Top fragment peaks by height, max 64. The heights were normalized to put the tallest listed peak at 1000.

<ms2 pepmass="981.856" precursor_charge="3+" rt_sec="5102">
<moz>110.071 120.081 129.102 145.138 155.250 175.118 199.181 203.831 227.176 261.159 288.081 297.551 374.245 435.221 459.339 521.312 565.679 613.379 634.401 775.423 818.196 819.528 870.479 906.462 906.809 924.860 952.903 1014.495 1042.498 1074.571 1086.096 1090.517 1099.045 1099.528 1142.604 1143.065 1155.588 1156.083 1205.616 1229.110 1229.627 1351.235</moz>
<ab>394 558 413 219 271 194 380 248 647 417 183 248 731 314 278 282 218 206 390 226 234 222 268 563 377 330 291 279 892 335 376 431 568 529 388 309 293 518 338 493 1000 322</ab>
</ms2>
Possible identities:
1) LLFIFLLGHDIDFGHMEAVNLLSSNK (prob. 90%)
Mods: none | Molecular formula: C137H211N33O37S | Calculated monoisotopic mass: 2942.5364 Da | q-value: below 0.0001 | From protein: AP-2 complex subunit alpha-1 (AP2A1, O95782) | Protein positions: 62-87 | Taxon: Homo sapiens | Observed mass: 2942.546 Da | Residues the ladder does not order: G8-H15, E17-V19, N20-L22, N25-K26
Ion assignments:
  110.071 imm. H
  120.081 imm. F
  129.102 y1-H2O+
  199.181 a2+
  227.176 b2+
  261.159 y2+
  374.245 b3+
  435.221 y4+
  521.312 internal LFIF
  634.401 b5+
  775.423 y7+
  906.462 y24+++
  1042.498 y19++
  1074.571 y10+
  1090.517 y20-NH3++
  1099.045 y20++
  1155.588 y21++
  1156.083 y21++ iso1
  1205.616 y11+
  1229.110 y22++

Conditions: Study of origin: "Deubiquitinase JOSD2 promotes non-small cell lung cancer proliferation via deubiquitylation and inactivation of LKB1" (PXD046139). The specimen is from Homo sapiens. Conditions of this sample: material: cell lysate affinity pull-down. Protease: trypsin. For these measurements the instrument was Q Exactive Plus and fragmentation was done by HCD.